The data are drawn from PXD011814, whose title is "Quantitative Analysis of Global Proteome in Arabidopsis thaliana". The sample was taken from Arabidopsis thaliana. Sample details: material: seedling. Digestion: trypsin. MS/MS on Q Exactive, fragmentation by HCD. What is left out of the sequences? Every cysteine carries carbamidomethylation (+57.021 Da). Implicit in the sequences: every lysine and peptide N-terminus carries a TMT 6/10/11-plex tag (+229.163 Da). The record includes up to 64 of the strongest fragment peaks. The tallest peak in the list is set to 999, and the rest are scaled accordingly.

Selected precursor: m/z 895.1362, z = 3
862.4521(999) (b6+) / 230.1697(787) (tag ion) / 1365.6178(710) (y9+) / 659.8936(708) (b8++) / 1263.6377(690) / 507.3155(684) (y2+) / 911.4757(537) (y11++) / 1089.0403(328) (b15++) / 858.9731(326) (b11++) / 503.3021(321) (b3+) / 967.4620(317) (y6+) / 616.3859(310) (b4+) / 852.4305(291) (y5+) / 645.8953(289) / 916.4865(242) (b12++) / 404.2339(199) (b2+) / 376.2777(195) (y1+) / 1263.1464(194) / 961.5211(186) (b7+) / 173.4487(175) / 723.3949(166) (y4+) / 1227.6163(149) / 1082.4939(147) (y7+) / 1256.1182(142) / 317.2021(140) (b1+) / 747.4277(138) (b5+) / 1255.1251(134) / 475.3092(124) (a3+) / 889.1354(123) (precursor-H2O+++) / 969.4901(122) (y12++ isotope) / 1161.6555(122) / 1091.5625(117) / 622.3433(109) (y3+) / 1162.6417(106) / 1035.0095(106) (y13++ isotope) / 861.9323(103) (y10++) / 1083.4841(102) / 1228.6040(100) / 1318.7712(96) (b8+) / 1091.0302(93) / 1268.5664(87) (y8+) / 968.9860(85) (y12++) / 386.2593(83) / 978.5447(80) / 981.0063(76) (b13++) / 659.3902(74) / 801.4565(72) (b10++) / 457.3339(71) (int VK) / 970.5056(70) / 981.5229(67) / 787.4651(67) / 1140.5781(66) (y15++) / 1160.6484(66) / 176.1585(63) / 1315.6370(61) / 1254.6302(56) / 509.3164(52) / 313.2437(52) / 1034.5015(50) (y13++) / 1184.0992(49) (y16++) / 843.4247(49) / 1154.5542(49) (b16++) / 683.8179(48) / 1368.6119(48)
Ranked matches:
- SSVLMDVKPWDDETDMK (0.99)
Chemical formula: C109[13C]12H194N23[15N]3O37S2
Calculated monoisotopic mass: 2682.3853 Da
Mass error: +0.5 ppm
Intensity explained: 73%
Bond coverage: 16 of 16
Precursor neutral mass: 2682.387 Da
Order not shown by the fragments: none